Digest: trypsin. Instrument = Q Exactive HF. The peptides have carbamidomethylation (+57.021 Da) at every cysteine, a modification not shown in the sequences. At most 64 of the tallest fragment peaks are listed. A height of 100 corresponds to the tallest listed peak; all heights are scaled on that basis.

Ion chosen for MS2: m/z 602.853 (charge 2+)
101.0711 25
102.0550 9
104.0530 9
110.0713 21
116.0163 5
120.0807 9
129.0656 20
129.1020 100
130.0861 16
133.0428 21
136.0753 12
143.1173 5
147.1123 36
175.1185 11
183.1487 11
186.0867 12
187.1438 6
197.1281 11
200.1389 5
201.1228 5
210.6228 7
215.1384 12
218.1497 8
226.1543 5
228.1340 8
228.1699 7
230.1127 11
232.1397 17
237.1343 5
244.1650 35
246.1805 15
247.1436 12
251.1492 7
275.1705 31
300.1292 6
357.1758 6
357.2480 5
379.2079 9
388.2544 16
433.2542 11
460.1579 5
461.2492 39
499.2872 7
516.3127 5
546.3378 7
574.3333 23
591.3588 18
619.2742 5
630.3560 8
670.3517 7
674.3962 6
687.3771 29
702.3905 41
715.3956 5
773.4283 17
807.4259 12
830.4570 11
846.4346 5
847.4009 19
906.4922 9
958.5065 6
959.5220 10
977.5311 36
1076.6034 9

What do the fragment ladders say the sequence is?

Precursor record: m/z 602.853 | charge 2+ | neutral mass 1203.691 Da.

The y series goes from the C-terminus, and its starting value is water plus a proton (19.018):
y1 147.1123: +128.0945 = K
y2 246.1805: +99.0682 = V
y ion 807.4259: +561.2454 = a gap, not read here
y ion 906.4922: +99.0663 = V
y ion 977.5311: +71.0389 = A
y ion 1076.6034: +99.0723 = V
Beyond the last y ion, up to the whole peptide (MH+): 128.10 = K

b ladder as read from the N-terminus, with a proton (1.007) as the base:
b2 228.1699: +227.1626 = perhaps K + V (order unknown)
b ion 715.3956: +487.2257 = a gap, not read here
b ion 846.4346: +131.0390 = M
b ion 959.5220: +113.0874 = L/I
Step from the final b ion to the whole peptide (MH+ - H2O): 227.17 = perhaps K + V (order unknown)

Joining the ladders at b 715.3956 and y 807.4259: 317.12 = perhaps M + W (order unknown)

Reading, N- to C-terminus: KVAV[gap 317.12]MLVK (unresolved stretches are given as masses). L stands for leucine or isoleucine, which have the same mass.

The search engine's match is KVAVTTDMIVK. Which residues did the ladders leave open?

317.12: TTD, 317.122 by calculation
Whole peptide: calculated 1203.690 Da, measured 1203.691.

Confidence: 99%
Peak labels: y1 147.1123, y2 246.1805, y7 807.4259, y8 906.4922, y9 977.5311, y10 1076.6034, b2 228.1699, b7 715.3956, b8 846.4346, b9 959.5220, y1-H2O 129.1020, y1-NH3 130.0861, Imm-M 104.0530